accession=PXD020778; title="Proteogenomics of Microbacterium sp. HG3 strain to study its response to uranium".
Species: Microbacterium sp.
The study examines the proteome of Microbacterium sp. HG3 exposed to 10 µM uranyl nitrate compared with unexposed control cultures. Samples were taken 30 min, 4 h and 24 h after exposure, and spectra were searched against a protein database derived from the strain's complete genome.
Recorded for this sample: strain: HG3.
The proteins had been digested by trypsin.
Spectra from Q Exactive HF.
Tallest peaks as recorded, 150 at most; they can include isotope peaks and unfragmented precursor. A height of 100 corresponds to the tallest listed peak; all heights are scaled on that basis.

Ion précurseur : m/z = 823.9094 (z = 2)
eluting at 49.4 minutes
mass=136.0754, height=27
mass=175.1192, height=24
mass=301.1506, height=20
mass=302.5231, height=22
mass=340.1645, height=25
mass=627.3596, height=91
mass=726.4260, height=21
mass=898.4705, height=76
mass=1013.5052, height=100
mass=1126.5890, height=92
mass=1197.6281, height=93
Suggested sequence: GYSAAAIN(deam)GDVPQVQR
P(correct): 0.90
PTMs: deamidation on N8
Molecular formula: C70H111N21O25
Calculated monoisotopic mass: 1645.8060 Da
Precursor mass error: -1.1 ppm
Matched intensity: 92%
Cleavages seen: 7 of 15
Observed mass: 1645.804 Da
Stretches of unproven order: G1-A5, G9-D10, P12-Q15
Fragment assignments: 175.1192 is y1, 627.3596 is y5, 726.4260 is y6, 898.4705 is y8, 1013.5052 is y9, 1126.5890 is y10, 1197.6281 is y11, 301.1506 is int. SAAA, 136.0754 is Y immonium